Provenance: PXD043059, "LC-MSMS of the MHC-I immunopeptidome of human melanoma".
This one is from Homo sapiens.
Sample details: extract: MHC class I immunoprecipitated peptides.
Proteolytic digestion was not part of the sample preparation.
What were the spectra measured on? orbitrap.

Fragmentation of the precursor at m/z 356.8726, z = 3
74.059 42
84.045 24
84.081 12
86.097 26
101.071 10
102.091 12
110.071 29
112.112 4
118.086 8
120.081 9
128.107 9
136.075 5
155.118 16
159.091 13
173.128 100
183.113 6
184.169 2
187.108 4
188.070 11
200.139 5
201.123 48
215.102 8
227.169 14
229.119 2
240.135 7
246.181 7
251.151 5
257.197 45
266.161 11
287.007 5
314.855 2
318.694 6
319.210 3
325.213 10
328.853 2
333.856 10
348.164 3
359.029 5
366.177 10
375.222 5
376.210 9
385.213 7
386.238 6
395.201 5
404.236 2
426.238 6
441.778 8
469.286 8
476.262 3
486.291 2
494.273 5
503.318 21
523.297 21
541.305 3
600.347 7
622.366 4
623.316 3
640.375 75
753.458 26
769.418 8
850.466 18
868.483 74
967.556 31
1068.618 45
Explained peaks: 74.059 a1, 84.045 imm. E-H2O, 84.081 imm. K-NH3, 86.097 imm. L/I, 110.071 imm. H, 118.086 y1, 173.128 a2, 183.113 b2-H2O, 187.108 internal-VD-CO, 201.123 b2, 215.102 internal-VD, 229.119 internal-DI, 246.181 y2, 251.151 internal-IH, 266.161 internal-HK, 366.177 internal-DIH, 375.222 y3, 386.238 internal-KEK, 395.201 internal-HKE, 426.238 y7-NH3^2+, 476.262 b8^2+, 486.291 y4-NH3, 494.273 internal-DIHK, 503.318 y4, 523.297 internal-HKEK, 622.366 y5-H2O, 640.375 y5, 753.458 y6, 850.466 y7-H2O, 868.483 y7, 967.556 y8
Plausible peptides:
1. TVDIHKEKV 99%
Mods: none
Error: -1.4 ppm
Backbone bonds with an ion: 8 of 8
Residues whose order the peaks leave open: none